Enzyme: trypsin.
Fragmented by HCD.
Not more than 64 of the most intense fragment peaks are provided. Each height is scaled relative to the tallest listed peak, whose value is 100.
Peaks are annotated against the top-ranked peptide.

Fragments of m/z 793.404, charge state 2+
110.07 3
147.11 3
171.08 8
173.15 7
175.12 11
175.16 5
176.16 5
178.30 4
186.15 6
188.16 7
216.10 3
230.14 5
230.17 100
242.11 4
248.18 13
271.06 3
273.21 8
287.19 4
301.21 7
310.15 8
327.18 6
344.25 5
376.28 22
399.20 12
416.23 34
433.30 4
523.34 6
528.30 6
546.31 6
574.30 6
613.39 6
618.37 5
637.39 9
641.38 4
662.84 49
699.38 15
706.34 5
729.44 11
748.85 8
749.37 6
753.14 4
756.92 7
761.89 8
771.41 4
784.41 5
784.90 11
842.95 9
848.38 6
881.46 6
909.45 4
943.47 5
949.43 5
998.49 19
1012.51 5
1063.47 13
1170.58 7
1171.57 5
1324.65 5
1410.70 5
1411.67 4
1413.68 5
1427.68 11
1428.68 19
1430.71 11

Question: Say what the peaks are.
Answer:
376.28: y1 +K(tmt)
523.34: y2 +F
637.39: y3 +N
1012.51: y6 +C(cam)NT
1170.58: y8 +GT
301.21: b1 +(tmt)-A
416.23: b2 +D
574.30: b4 +GT
848.38: b6 +C(cam)N
949.43: b7 +T
1063.47: b8 +N
273.21: a1
546.31: a4
784.41: parent-H2O^2
784.90: parent-NH3^2
230.17: whole tag

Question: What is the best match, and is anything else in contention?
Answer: {"(tmt)-ADGTC(cam)NTNFK(tmt)": "secure, 99%"}